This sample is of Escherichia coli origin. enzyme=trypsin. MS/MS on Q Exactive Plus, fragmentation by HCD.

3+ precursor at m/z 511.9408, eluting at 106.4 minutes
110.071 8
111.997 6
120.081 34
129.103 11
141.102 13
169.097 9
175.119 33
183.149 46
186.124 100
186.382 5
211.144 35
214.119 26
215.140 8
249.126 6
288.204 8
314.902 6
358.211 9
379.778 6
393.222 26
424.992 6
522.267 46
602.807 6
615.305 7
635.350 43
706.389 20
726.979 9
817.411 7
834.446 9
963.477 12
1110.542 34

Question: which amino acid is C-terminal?
Arginine, written R.

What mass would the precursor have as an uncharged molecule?
Result 1532.801 Da; calc: (m/z − 1.00728) × 3.

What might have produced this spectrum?
NVPLFEQALEFAR, probability 0.99

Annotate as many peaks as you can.
186.124 a2, 522.267 y4, 183.149 int PL-CO, 635.350 y5, 211.144 int PL, 120.081 imm(F), 1110.542 y9, 175.119 y1, 214.119 b2, 393.222 y3, 706.389 y6, 963.477 y8, 358.211 int PLF, 834.446 y7, 817.411 y7-NH3

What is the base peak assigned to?
The peak at m/z 186.124 is the ion a2, which here means the first 2 residues (NV), charge 1+, minus CO.

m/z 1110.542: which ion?
m/z 1110.542 is y9: the last 9 residues (FEQALEFAR), charge 1+.

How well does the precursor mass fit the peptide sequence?
Error in ppm: +1.2 (calculated m/z 511.9402).